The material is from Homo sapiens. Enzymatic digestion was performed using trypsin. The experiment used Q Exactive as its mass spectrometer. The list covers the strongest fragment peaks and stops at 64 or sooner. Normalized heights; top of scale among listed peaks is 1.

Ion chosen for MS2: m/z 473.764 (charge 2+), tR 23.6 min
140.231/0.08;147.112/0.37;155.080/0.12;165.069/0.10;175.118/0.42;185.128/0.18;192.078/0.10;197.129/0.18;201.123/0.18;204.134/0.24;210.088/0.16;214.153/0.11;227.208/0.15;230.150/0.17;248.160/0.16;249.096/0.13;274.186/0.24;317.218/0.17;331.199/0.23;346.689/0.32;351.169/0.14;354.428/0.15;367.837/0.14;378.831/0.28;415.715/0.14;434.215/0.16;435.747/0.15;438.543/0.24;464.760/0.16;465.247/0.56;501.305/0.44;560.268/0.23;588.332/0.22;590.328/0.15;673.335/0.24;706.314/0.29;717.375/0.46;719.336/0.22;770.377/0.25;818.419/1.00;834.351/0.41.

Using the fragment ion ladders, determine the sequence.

The precursor is at m/z 473.764, its charge is 2+, and its neutral mass is 945.513 Da.

y series | from C-terminus | start H2O + H+ (19.018):
y1 147.112: +128.094 = K
y2 204.134: +57.022 = G
y3 317.218: +113.084 = L/I
y5 501.305: +184.087 = a mass that would fit P + S
y6 588.332: +87.027 = S
y7 717.375: +129.043 = E
y8 818.419: +101.044 = T
Delta (MH+ - last y): 128.10 = K

These singly charged ions give only part of the sequence: KTES<184.087>LGK. Mass does not tell L from I, so L stands for either.

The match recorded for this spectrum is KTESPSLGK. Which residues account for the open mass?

PS weighs 184.085, for the gap of 184.087.
Whole peptide: calculated 945.513 Da, measured 945.513.

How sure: 99%
Fragment assignments: y1 at 147.11, int(SL) at 201.12, y2 at 204.13, b2 at 230.15, y3 at 317.22, a3 at 331.20, precursor-H2O++ at 464.76, precursor-NH3++ at 465.25, y5 at 501.31, y6 at 588.33, y7 at 717.38, y8 at 818.42